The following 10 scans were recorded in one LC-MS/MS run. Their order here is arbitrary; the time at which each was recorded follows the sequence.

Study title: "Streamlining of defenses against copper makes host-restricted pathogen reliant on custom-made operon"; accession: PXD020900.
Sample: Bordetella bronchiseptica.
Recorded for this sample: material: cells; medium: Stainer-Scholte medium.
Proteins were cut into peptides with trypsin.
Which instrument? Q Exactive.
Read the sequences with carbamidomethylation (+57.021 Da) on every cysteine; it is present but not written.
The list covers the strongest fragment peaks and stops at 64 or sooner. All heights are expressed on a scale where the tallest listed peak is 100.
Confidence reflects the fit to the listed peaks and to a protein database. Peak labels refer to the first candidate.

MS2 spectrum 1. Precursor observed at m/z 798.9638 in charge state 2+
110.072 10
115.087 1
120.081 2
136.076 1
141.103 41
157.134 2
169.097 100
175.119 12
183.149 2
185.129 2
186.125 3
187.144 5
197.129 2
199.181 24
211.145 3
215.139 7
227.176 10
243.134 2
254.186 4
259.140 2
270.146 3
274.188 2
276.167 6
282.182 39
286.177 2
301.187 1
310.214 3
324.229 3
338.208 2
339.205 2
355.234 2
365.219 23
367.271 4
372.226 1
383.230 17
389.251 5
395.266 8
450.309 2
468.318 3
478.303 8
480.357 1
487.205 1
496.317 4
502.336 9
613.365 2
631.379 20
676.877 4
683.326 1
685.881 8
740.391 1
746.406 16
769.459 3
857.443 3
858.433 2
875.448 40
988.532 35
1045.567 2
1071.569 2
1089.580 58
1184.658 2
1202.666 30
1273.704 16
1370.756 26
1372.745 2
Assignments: 175.119 is y1 +R, 276.167 is y2 +T, 389.251 is y3 +L, 502.336 is y4 +L, 631.379 is y5 +E, 746.406 is y6 +D, 875.448 is y7 +E, 988.532 is y8 +I, 1089.580 is y9 +T, 1202.666 is y10 +L, 1273.704 is y11 +A, 1370.756 is y12 +P, 685.881 is y12^2+, 227.176 is b2 +LL, 324.229 is b3 +P, 395.266 is b4 +A, 259.140 is y2-NH3, 372.226 is y3-NH3, 613.365 is y5-H2O, 857.443 is y7-H2O, 1071.569 is y9-H2O, 1184.658 is y10-H2O, 676.877 is y12-H2O^2+, 199.181 is a2, 367.271 is a4, 141.103 is int(PA-CO), 157.134 is int(AL-CO), 169.097 is int(PA), 183.149 is int(LP-CO), 185.129 is int(AL), 187.144 is int(LT-CO), 197.129 is int(LT-H2O), 211.145 is int(LP), 215.139 is int(LT), 243.134 is int(IE), 282.182 is int(LPA), 286.177 is int(ALT), 383.230 is int(PALT), 487.205 is int(IEDE), 496.317 is int(PALTI)
Top candidate: LLPALTIEDELLTR, secure, 99%
Elution time: 188.0 minutes

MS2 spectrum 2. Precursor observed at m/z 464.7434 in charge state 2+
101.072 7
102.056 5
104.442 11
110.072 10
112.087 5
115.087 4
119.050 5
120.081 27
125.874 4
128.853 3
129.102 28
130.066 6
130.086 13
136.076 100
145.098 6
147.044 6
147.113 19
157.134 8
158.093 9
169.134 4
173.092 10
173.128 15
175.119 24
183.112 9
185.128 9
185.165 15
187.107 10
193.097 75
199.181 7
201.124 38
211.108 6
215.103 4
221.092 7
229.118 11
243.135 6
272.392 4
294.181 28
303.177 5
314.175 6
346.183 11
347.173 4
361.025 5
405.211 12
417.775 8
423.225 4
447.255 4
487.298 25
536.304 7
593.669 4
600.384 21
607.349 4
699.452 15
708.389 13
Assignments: 147.113 is y1 +K, 294.181 is y2 +F, 423.225 is y3 +E, 536.304 is y4 +L, 607.349 is y5 +A, 708.389 is y6 +T, 221.092 is b2 +GY, 129.102 is y1-H2O, 130.086 is y1-NH3, 405.211 is y3-H2O, 346.183 is y6-NH3^2+, 193.097 is a2, 145.098 is int(TA-CO), 157.134 is int(AL-CO), 173.092 is int(TA), 185.128 is int(AL), 243.135 is int(LE), 102.056 is E immonium, 120.081 is F immonium, 136.076 is Y immonium
Top candidate: GYTALEFK, secure, 99%
Elution time: 110.7 minutes

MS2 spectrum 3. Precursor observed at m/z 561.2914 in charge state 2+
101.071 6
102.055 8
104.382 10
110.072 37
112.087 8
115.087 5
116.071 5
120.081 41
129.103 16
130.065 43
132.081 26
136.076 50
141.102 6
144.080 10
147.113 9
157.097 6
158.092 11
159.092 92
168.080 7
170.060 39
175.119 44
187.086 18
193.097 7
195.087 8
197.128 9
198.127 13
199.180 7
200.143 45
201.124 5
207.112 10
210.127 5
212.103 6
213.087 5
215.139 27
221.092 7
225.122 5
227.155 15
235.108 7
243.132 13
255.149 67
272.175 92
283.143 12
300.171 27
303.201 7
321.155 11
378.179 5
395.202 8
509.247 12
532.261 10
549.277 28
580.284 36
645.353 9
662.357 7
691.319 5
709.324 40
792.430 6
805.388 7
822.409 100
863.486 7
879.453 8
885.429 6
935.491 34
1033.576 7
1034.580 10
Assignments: 175.119 is y1 +R, 395.202 is y3 +GY, 509.247 is y4 +N, 580.284 is y5 +A, 709.324 is y6 +E, 822.409 is y7 +L, 935.491 is y8 +L, 300.171 is b2 +WL, 158.092 is y1-NH3, 321.155 is y2-NH3, 378.179 is y3-NH3, 691.319 is y6-H2O, 805.388 is y7-NH3, 272.175 is a2, 193.097 is int(GY-CO), 215.139 is int(LE-CO), 221.092 is int(GY), 225.122 is int(LE-H2O), 243.132 is int(LE), 102.055 is E immonium, 112.087 is R-NH3 immonium, 136.076 is Y immonium, 159.092 is W immonium
Top candidate: WLLEANGYR, secure, 99%
Elution time: 144.9 minutes

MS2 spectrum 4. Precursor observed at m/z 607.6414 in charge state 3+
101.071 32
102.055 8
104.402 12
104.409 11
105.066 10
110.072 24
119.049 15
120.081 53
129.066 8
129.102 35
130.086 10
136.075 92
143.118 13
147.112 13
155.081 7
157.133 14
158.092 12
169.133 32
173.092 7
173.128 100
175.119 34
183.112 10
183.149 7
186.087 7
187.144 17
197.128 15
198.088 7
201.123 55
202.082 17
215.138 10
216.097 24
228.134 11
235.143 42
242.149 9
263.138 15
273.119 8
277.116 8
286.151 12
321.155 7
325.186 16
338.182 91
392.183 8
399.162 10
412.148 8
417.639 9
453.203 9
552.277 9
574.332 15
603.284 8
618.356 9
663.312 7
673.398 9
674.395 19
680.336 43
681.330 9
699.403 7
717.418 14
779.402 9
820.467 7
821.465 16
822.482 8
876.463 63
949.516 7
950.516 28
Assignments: 175.119 is y1 +R, 338.182 is y2 +Y, 552.277 is y4 +VD, 680.336 is y5 +Q, 779.402 is y6 +V, 876.463 is y7 +P, 201.123 is b2 +SL, 158.092 is y1-NH3, 321.155 is y2-NH3, 663.312 is y5-NH3, 183.112 is b2-H2O, 173.128 is a2, 169.133 is int(PV-CO), 197.128 is int(PV), 198.088 is int(SQ-H2O), 202.082 is int(SN), 216.097 is int(SQ), 228.134 is int(VQ), 325.186 is int(QPV), 101.071 is Q immonium, 136.075 is Y immonium
Top candidate: SLISQSNSQPVQVDYR, secure, 99%
Further peaks fit a co-eluting peptide: YVEFVTAVQR [z=2] - 263.138 is b2, 392.183 is b3, 574.332 is y5, 673.398 is y6, 820.467 is y7
Elution time: 133.3 minutes

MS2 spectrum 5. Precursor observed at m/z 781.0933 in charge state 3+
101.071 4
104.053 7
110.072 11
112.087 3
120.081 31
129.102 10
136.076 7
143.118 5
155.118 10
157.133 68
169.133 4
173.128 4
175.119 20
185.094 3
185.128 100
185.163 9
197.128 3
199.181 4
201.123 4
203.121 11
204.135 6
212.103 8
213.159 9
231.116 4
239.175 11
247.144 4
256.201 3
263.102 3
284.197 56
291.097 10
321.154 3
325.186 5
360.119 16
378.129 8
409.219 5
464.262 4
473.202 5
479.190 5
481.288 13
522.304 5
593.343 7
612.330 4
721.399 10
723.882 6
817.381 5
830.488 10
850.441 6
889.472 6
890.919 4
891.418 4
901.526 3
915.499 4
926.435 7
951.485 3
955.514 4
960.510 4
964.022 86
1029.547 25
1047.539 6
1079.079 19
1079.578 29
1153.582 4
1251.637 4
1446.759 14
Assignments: 175.119 is y1 +R, 409.219 is y3 +AY, 522.304 is y4 +L, 593.343 is y5 +A, 721.399 is y6 +Q, 850.441 is y7 +E, 951.485 is y8 +T, 1153.582 is y10 +TT, 1446.759 is y13 +PPV, 723.882 is y13^2+, 915.499 is y16^2+ +NLR, 964.022 is y17^2+ +P, 1029.547 is y18^2+ +M, 1079.079 is y19^2+ +V, 185.128 is b2 +AI, 284.197 is b3 +V, 321.154 is y2-NH3, 955.514 is y17-NH3^2+, 157.133 is a2, 256.201 is a3, 169.133 is int(PV-CO), 173.128 is int(VT-CO), 185.163 is int(IV-CO), 197.128 is int(PV), 201.123 is int(VT), 203.121 is int(VM-CO), 212.103 is int(PN), 213.159 is int(IV), 231.116 is int(VM), 325.186 is int(PNL), 481.288 is int(PNLR), 101.071 is Q immonium, 104.053 is M immonium, 112.087 is R-NH3 immonium, 136.076 is Y immonium, 1079.578 is y19^2+ iso1
Top candidate: AIVMPNLRPPVTTTEQALAYR, secure, 99%
Elution time: 185.6 minutes

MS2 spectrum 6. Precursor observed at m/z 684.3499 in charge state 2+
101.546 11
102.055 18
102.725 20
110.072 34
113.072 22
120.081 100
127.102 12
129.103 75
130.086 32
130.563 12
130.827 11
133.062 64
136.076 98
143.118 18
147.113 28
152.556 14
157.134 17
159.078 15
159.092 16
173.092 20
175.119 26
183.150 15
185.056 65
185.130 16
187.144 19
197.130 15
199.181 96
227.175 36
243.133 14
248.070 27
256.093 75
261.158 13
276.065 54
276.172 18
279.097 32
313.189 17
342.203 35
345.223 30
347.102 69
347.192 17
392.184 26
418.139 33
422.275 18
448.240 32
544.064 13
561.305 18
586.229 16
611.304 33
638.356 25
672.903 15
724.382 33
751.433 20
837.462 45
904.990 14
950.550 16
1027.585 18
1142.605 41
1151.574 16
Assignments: 147.113 is y1 +K, 347.192 is y3 +AE, 448.240 is y4 +T, 611.304 is y5 +Y, 724.382 is y6 +L, 950.550 is y8 +LI, 276.065 is b2 +DC, 347.102 is b3 +A, 418.139 is b4 +A, 129.103 is y1-H2O, 130.086 is y1-NH3, 248.070 is a2, 102.055 is E immonium, 136.076 is Y immonium
Top candidate: DCAALILYTAEK, secure, 99%
Further peaks fit a co-eluting peptide: IIDYIISEFKK [z=2] - 227.175 is b2, 342.203 is b3, 422.275 is y3, 751.433 is y6, 1027.585 is y8, 1142.605 is y9
Elution time: 177.4 minutes

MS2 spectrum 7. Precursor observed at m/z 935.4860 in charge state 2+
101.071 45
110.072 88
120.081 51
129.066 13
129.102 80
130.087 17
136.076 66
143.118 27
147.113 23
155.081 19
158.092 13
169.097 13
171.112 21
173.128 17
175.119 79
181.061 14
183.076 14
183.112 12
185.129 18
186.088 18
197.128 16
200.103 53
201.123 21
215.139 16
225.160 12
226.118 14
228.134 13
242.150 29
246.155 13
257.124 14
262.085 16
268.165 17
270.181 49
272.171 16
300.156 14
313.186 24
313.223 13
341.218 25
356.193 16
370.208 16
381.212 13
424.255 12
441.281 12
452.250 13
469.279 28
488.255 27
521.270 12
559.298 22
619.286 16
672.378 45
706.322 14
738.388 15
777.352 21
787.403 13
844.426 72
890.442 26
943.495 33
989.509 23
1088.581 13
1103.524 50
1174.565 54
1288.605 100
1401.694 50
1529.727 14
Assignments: 175.119 is y1 +R, 246.155 is y2 +A, 488.255 is y5 +GNA, 559.298 is y6 +A, 672.378 is y7 +L, 787.403 is y8 +D, 844.426 is y9 +G, 943.495 is y10 +V, 1103.524 is y11 +C, 1174.565 is y12 +A, 1288.605 is y13 +N, 1401.694 is y14 +I, 270.181 is b3 +VGI, 341.218 is b4 +A, 469.279 is b5 +Q, 158.092 is y1-NH3, 452.250 is b5-NH3, 129.102 is a2, 313.223 is a4, 441.281 is a5, 129.066 is int(AG), 143.118 is int(GI-CO), 171.112 is int(GI), 185.129 is int(IA), 186.088 is int(NA), 200.103 is int(AQ), 228.134 is int(IN), 242.150 is int(QI), 257.124 is int(NAA), 300.156 is int(DLA), 313.186 is int(IAQ), 356.193 is int(QIN), 370.208 is int(GIAQ), 101.071 is Q immonium
Top candidate: VGIAQINACVGDLAGNAAR, secure, 99%
Elution time: 184.8 minutes

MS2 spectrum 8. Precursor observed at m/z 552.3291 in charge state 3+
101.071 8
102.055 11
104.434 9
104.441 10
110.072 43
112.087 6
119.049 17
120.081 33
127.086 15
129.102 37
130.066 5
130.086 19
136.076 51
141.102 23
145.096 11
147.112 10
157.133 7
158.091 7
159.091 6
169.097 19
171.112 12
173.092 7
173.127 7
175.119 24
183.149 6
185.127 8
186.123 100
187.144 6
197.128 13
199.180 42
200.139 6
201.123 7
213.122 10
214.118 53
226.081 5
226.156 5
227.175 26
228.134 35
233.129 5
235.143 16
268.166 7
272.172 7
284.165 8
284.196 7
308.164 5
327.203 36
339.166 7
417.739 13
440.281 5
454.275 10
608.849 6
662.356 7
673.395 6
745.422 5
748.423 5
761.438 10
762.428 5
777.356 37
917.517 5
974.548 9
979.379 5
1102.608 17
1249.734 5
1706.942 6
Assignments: 147.112 is y1 +K, 454.275 is y4 +VAH, 761.438 is y7 +AHV, 974.548 is y10 +GGV, 1102.608 is y12 +GA, 214.118 is b2 +NV, 327.203 is b3 +L, 440.281 is b4 +I, 129.102 is y1-H2O, 130.086 is y1-NH3, 186.123 is a2, 228.134 is int(GVA), 284.196 is int(IIG), 110.072 is H immonium
Top candidate: NVLIIGAGGVAHVVAHK, secure, 99%
Elution time: 129.1 minutes

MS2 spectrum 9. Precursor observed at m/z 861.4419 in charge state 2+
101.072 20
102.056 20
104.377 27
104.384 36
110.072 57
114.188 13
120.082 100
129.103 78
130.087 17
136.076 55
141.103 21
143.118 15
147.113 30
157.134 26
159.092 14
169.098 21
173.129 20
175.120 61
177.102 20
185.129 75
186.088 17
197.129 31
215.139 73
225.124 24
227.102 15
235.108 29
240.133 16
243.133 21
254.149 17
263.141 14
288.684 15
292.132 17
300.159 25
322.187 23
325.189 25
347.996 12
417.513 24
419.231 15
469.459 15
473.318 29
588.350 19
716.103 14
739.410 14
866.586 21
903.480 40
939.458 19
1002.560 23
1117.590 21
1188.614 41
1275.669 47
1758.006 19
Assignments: 147.113 is y1 +K, 473.318 is y4 +GLR, 588.350 is y5 +D, 903.480 is y8 +SID, 1002.560 is y9 +V, 1117.590 is y10 +D, 1188.614 is y11 +A, 1275.669 is y12 +S, 243.133 is b2 +EL, 300.159 is b3 +G, 129.103 is y1-H2O, 130.087 is y1-NH3, 225.124 is b2-H2O, 102.056 is a1, 215.139 is a2, 292.132 is int(GFS), 120.082 is F immonium
Top candidate: ELGFSADVSIDDGLRK, secure, 99%
Elution time: 166.3 minutes

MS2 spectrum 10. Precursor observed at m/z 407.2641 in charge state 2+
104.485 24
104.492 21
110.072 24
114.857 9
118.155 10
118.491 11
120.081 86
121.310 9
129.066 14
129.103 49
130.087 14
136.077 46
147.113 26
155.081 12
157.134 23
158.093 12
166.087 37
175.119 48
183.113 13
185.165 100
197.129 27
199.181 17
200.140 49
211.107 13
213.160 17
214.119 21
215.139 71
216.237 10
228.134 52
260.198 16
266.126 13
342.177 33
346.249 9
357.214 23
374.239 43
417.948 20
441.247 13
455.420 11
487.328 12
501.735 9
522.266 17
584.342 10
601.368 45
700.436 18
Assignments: 147.113 is y1 +K, 260.198 is y2 +L, 374.239 is y3 +N, 487.328 is y4 +I, 601.368 is y5 +N, 700.436 is y6 +V, 213.160 is b2 +IV, 129.103 is y1-H2O, 130.087 is y1-NH3, 357.214 is y3-NH3, 584.342 is y5-NH3, 185.165 is a2, 342.177 is int(NIN), 441.247 is int(VNIN)
Top candidate: IVNINLK, secure, 99%
Elution time: 95.8 minutes